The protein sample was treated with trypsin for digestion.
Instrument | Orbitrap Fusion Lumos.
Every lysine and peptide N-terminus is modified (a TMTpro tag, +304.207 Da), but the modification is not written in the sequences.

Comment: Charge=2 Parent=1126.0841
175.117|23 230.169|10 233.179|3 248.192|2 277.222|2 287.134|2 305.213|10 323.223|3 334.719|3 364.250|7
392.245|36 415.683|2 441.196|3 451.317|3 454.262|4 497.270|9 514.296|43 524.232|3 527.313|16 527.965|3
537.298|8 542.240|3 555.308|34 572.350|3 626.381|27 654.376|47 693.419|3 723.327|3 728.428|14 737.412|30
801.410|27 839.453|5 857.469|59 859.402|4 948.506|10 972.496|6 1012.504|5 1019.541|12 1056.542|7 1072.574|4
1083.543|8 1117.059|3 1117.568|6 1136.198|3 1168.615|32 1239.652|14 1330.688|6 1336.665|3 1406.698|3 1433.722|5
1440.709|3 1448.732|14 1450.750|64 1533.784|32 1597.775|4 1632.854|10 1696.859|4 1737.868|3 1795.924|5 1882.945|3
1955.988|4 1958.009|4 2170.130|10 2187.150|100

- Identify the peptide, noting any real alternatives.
  SYVM(+15.99)PNAPVDETIPLER - firm, 99%

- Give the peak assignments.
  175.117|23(y1) 230.169|10(?) 233.179|3(?) 248.192|2(?) 277.222|2(?) 287.134|2(y2-NH3) 305.213|10(tag ion) 323.223|3(?) 334.719|3(?) 364.250|7(a1)
392.245|36(b1) 415.683|2(?) 441.196|3(int PVDE) 451.317|3(?) 454.262|4(?) 497.270|9(y4-NH3) 514.296|43(y4) 524.232|3(?) 527.313|16(a2) 527.965|3(?)
537.298|8(b2-H2O) 542.240|3(int PVDET) 555.308|34(b2) 572.350|3(?) 626.381|27(a3) 654.376|47(b3) 693.419|3(?) 723.327|3(?) 728.428|14(y6) 737.412|30(b4-CH4SO)
801.410|27(b4) 839.453|5(y7-H2O) 857.469|59(y7) 859.402|4(?) 948.506|10(b6-CH4SO) 972.496|6(y8) 1012.504|5(b6) 1019.541|12(b7-CH4SO) 1056.542|7(?) 1072.574|4(?)
1083.543|8(b7) 1117.059|3(?) 1117.568|6(precursor-NH3++) 1136.198|3(?) 1168.615|32(y10) 1239.652|14(y11) 1330.688|6(b10-CH4SO) 1336.665|3(y12-NH3) 1406.698|3(?) 1433.722|5(y13-NH3)
1440.709|3(?) 1448.732|14(?) 1450.750|64(y13) 1533.784|32(y14-CH4SO) 1597.775|4(y14) 1632.854|10(y15-CH4SO) 1696.859|4(y15) 1737.868|3(b13) 1795.924|5(y16-CH4SO) 1882.945|3(?)
1955.988|4(?) 1958.009|4(?) 2170.130|10(?) 2187.150|100(?)